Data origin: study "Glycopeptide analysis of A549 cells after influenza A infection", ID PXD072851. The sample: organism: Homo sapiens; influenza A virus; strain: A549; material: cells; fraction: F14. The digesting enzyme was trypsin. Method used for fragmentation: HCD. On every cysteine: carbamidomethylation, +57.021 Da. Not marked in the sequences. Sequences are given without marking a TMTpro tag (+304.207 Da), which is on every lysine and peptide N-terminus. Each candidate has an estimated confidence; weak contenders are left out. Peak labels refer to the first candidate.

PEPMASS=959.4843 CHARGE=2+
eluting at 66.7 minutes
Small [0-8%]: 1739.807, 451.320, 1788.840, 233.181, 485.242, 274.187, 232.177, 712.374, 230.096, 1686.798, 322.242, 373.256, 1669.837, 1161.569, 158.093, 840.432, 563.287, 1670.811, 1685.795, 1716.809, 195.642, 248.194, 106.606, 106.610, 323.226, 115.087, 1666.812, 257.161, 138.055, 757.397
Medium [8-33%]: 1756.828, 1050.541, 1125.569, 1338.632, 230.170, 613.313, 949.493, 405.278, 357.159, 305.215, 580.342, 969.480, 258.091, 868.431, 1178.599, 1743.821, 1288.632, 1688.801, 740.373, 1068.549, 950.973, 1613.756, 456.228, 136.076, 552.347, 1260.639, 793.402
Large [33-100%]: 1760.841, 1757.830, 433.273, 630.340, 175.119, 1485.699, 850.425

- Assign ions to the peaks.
    136.076 Imm-Y
  158.093 y1-NH3
  175.119 y1
  230.096 internal-PC-CO
  257.161 y2-NH3
  258.091 internal-PC
  274.187 y2
  305.215 whole tag
  357.159 internal-PCV
  373.256 y3
  405.278 a1
  433.273 b1
  456.228 internal-PCVV
  552.347 a2
  580.342 b2
  613.313 y5-NH3
  630.340 y5
  712.374 a3
  740.373 b3
  793.402 y6
  840.432 a4
  850.425 y7
  868.431 b4
  949.493 y8
  950.973 parent-NH3 2+
  969.480 b5
  1050.541 y9
  1068.549 b6
  1125.569 b7
  1161.569 y10-NH3
  1178.599 y10
  1260.639 a8
  1288.632 b8
  1338.632 y11
  1485.699 y12

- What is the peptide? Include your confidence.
  1. QFCQTVGYPCVVR [secure]

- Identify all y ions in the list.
  y1, y2, y3, y5, y6, y7, y8, y9, y10, y11 and y12.

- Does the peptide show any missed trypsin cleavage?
  Zero.

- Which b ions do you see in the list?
  b1, b2, b3, b4, b5, b6, b7 and b8.